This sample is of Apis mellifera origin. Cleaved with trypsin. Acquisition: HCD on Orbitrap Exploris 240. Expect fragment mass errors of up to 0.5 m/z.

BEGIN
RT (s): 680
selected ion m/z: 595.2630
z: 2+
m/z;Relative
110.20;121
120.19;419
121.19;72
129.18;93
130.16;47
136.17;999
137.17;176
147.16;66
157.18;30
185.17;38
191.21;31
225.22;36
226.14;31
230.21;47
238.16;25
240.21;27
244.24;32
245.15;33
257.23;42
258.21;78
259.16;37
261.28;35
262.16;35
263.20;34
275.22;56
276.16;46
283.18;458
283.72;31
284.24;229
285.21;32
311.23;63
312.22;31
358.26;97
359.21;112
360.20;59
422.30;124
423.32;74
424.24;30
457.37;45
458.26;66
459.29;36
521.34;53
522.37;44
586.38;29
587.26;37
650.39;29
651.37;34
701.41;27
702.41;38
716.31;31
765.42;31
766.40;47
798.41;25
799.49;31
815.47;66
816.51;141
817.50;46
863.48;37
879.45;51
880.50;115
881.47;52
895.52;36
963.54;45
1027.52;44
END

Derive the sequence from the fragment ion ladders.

Neutral mass 1188.511 Da (precursor m/z 595.2630, 2+).

Stepping through the y ions from the C-terminus, beginning from water plus a proton (19.018):
y1 147.16: +128.14 = K/Q
y2 275.22: +128.06 = K/Q
y3 422.30: +147.08 = a gap consistent with F, or M(+15.99)
y4 521.34: +99.04 = V
y5 650.39: +129.05 = E
y6 765.42: +115.03 = D
y7 879.45: +114.03 = N
From the final y ion to the whole peptide (MH+): 310.07 = a gap consistent with F + Y, or M(+15.99) + Y

These singly charged ions give only part of the sequence: (310.07 Da)NDEV(147.08 Da)(K/Q)(K/Q).

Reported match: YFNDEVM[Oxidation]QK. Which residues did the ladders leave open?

Gap 310.07 -> YF (310.132)
Gap 147.08 -> M[Oxidation] (147.035)
Its calculated mass is 1188.512 Da, and the precursor gives 1188.511.

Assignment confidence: near certain, 99%
Ion assignments:
120.19  Imm-F
129.18  y1-H2O
147.16  y1
257.23  y2-H2O
258.21  y2-NH3
275.22  y2
283.18  a2
311.23  b2
422.30  y3
521.34  y4
650.39  y5
651.37  b5-H2O
765.42  y6
879.45  y7